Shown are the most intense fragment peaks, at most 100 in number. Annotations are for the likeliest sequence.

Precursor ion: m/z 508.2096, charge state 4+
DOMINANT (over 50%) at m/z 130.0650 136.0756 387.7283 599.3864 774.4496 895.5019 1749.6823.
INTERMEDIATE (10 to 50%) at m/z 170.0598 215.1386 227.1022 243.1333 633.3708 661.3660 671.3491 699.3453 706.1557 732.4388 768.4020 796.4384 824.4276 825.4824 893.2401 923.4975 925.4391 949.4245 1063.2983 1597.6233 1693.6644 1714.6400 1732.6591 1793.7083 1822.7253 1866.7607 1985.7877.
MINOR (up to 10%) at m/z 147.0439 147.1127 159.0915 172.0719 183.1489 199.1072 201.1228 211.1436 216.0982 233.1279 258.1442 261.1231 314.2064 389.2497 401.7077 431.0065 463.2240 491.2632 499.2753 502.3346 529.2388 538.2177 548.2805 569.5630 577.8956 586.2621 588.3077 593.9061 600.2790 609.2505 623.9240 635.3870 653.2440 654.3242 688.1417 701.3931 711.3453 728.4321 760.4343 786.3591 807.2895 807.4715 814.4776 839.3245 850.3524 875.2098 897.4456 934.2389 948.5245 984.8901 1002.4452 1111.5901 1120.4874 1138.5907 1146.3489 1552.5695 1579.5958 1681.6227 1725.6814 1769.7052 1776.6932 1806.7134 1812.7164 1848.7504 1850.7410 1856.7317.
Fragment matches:
ion	m/z
y1	147.1127
y4	538.2177
y5	706.1557
y14	1769.7052
y15	1866.7607
b2	261.1231
b8	923.4975
b10	1138.5907
y2-H2O	258.1442
y5-H2O	688.1417
y6-NH3	875.2098
y15-H2O	1848.7504
b11-NH3^2	654.3242
a2	233.1279
a8	895.5019
imm(Y)	136.0756
imm(W)	159.0915
Matches: {"YPIEHGIITNWDDM[Oxidation]EK with an iron(III) ion in place of three protons (+52.911 Da) (unlocalised)": 0.40}

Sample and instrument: The material is from Mus musculus. The sample: material: CD4+ effector T cells; extract: Strep-Tactin affinity purification of PD-1 complexes. The sample was digested using trypsin. Spectra from Orbitrap Fusion Lumos. The software merged each recognised isotope cluster into one peak at charge 1.